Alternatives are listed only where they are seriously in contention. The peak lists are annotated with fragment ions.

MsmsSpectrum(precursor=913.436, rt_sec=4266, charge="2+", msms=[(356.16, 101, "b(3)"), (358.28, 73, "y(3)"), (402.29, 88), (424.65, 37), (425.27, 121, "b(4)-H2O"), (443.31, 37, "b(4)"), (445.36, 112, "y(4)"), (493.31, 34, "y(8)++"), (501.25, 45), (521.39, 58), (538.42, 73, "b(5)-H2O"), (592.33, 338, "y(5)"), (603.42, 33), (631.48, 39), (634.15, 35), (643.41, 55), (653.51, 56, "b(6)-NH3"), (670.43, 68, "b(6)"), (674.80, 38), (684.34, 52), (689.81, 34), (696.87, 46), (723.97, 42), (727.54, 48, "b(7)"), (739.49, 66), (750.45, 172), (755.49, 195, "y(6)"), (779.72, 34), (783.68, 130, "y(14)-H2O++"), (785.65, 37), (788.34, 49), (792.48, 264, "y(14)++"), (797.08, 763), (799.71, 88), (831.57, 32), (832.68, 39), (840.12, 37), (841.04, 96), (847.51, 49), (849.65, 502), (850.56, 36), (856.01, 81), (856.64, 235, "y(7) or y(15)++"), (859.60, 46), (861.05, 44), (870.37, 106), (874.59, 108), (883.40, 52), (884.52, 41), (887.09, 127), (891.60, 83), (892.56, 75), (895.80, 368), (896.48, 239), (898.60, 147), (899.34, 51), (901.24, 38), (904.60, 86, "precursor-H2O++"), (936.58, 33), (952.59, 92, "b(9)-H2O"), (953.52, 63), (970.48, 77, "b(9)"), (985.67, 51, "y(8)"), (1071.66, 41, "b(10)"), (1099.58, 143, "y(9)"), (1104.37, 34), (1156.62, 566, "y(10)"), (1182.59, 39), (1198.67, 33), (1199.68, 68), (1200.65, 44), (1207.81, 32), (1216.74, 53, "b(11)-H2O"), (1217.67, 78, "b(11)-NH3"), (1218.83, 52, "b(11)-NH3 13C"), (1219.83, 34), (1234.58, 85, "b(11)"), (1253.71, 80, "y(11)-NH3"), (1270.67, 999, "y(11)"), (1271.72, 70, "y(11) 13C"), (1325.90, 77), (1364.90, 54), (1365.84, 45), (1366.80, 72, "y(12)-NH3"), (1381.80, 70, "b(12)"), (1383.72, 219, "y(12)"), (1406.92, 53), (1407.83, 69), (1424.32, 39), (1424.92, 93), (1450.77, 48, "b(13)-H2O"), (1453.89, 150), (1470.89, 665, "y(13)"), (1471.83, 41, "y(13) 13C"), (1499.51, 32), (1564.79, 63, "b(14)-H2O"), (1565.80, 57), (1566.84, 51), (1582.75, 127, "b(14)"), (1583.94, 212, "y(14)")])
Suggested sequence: [+57.0215]-GQISINGNETYFSNPK
Conf.: toss-up, 55%
Next best: none of these (toss-up, 45%)

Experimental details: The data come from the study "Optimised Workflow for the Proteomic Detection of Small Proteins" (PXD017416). The sample originates from Bacillus subtilis subsp. subtilis str. 168. Recorded for this sample: strain: 168 trp+; material: cells; extract: Lys-C digest; method: LTQ Orbitrap Elite, CID. The fragments were produced by CID. Fragment masses are of low resolution, good to about 0.5 m/z.